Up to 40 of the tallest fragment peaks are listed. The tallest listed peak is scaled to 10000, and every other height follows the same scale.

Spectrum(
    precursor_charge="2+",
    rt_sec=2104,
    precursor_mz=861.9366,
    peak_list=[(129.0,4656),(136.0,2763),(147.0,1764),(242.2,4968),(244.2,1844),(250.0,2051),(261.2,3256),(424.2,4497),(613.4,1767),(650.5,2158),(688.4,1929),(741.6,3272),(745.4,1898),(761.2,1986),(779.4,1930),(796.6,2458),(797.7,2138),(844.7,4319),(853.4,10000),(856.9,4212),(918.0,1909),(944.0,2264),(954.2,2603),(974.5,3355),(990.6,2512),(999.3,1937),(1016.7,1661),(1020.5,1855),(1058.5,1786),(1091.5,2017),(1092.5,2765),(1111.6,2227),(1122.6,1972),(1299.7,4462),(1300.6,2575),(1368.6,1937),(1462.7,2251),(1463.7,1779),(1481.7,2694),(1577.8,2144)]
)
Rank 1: LQLEQERLSSDYNK (99%)
Modifications: none
Elemental formula: C73H119N21O27
Calculated mass: 1721.8584 Da
Error: +0.1 ppm
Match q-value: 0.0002
Measured neutral mass: 1721.859 Da
Interpreted peaks: 147.0: y1, 261.2: y2, 424.2: y3, 1111.6: y9, 1368.6: y11, 1481.7: y12, 242.2: b2, 1299.7: b11, 650.5: b11^2, 1462.7: b12, 129.0: y1-H2O, 244.2: y2-NH3, 796.6: y13-H2O^2, 741.6: y12^2 or b6, 136.0: immonium Y, 1300.6: b11 isotope, 1463.7: b12 isotope

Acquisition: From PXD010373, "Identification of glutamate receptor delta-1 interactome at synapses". The sample was prepared from Mus musculus. The sample: strain: Swiss; material: brain synaptic membrane fraction; time: postnatal day 15; extract: immunoprecipitation, on-bead tryptic digest. For digestion, trypsin was used. Note that the data were acquired on Orbitrap Fusion Lumos with HCD fragmentation. Fragment m/z values are accurate only to about 0.5.